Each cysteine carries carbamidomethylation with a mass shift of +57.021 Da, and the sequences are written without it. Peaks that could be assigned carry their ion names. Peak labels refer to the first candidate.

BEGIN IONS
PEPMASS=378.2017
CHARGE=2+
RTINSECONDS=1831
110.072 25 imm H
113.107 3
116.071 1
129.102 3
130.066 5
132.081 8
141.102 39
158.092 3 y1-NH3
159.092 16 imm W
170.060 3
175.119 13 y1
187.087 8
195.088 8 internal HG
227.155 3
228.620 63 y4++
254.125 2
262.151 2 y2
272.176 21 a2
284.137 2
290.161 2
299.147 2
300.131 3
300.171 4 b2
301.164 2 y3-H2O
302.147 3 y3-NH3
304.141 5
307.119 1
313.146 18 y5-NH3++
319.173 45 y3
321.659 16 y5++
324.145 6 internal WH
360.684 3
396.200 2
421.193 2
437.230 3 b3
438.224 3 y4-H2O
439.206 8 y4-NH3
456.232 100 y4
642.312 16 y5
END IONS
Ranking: {"LWHGSR": 0.99}
Monoisotopic mass: 754.3875 Da | Backbone bonds with an ion: 5 of 5 | Order not fixed by the main ion series: none

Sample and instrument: The sample is from Homo sapiens. Which fragmentation method? HCD.